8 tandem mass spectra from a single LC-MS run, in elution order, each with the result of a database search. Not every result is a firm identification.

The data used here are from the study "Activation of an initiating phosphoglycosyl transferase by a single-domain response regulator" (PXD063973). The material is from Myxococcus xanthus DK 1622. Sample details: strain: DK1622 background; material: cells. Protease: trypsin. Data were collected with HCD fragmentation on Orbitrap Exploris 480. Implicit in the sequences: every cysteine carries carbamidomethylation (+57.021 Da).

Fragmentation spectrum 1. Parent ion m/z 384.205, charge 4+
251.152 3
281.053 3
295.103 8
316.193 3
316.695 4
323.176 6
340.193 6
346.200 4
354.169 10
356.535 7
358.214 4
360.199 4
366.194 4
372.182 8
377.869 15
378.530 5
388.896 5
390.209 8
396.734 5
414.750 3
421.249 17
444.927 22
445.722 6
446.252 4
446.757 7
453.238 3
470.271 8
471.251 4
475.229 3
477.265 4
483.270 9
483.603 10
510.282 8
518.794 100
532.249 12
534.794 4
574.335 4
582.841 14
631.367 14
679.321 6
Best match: no confident match

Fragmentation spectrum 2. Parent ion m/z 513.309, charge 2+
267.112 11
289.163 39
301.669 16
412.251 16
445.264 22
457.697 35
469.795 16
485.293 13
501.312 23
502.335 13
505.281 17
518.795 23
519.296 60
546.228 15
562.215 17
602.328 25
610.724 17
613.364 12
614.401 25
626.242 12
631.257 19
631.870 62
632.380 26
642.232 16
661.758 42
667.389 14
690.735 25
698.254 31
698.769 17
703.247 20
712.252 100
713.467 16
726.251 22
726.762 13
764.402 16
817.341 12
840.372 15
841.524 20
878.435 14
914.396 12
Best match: SPQVLPTRK
Reliability: probable
Elemental formula: C45H80N14O13; Calculated monoisotopic mass: 1024.6029 Da; Explained intensity: 11%; Stretches of unproven order: P6-K9
Peak assignments:
469.795	y8(2+)
501.312	y4
614.401	y5
713.467	y6
841.524	y7

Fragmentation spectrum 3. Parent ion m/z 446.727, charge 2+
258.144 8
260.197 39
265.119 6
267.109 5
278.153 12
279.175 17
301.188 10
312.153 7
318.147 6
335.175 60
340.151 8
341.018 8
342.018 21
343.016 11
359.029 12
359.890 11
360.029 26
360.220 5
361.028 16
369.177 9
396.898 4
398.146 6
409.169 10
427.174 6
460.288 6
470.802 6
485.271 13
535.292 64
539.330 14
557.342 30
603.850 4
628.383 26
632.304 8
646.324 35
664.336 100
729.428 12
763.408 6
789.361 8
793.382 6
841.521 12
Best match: EVESLGMK
Reliability: probable
Elemental formula: C37H65N9O14S; Calculated monoisotopic mass: 891.4372 Da; Explained intensity: 44%; Stretches of unproven order: S4-L5, M7-K8
Peak assignments:
258.144	internal SLG
278.153	y2
318.147	y3-NH3
335.175	y3
340.151	b3-H2O
535.292	y5
646.324	y6-H2O
664.336	y6
763.408	y7

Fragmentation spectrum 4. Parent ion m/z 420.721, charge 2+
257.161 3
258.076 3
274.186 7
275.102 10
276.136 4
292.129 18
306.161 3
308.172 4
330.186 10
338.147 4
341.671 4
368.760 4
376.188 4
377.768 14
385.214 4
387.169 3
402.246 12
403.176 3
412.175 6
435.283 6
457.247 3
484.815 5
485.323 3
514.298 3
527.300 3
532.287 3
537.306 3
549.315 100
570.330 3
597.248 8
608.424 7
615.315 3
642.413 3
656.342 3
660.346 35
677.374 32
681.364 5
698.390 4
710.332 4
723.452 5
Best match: none found

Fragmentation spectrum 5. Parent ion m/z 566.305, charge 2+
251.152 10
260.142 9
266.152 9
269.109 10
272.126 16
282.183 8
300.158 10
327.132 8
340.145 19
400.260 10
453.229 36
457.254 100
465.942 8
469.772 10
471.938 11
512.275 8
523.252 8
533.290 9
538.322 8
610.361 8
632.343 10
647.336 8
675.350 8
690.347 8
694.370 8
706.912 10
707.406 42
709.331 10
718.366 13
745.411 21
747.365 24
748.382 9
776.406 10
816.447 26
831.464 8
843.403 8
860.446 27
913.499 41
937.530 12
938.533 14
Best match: AFPADEGLALK
Reliability: likely
Peak assignments:
457.254	y9(2+)
745.411	y7
816.447	y8
913.499	y9

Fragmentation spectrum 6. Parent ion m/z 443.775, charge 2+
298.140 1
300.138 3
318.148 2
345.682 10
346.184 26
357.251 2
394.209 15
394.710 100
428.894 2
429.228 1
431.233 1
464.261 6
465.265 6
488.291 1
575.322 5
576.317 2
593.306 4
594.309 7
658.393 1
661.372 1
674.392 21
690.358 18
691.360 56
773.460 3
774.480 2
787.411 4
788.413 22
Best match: LVVSMLPK
Reliability: probable
Elemental formula: C41H75N9O10S; Calculated monoisotopic mass: 885.5358 Da; Explained intensity: 10%; Stretches of unproven order: L6-K8
Peak assignments:
357.251	y3
488.291	y4
575.322	y5
674.392	y6
773.460	y7

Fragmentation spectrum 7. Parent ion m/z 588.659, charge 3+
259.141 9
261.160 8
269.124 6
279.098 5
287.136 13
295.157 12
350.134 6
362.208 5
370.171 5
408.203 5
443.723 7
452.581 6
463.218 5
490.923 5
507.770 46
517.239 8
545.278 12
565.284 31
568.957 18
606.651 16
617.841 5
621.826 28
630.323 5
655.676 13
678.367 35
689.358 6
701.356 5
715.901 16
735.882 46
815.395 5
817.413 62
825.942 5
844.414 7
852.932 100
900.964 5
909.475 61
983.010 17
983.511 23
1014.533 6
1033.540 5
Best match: IGYPVMVRPSYVLGGR
Reliability: possible
Peak assignments:
617.841	y11(2+)
715.901	y13(2+)
825.942	y15(2+)

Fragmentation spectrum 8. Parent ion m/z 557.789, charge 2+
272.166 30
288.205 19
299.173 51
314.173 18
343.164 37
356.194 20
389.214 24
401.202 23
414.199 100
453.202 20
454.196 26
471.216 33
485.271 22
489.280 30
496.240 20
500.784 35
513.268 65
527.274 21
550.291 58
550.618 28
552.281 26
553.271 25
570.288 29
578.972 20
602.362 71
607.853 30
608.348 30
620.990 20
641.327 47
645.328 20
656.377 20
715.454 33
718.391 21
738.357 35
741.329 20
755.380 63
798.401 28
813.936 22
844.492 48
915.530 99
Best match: NALDVQNLDI
Reliability: probable
Elemental formula: C47H79N13O18; Calculated monoisotopic mass: 1113.5666 Da; Explained intensity: 28%; Stretches of unproven order: N1-L3, N7-I10
Peak assignments:
299.173	b3
343.164	internal DVQ
356.194	internal QNL
414.199	b4
485.271	a5
496.240	b5-NH3
513.268	b5
641.327	b6
798.401	y7-H2O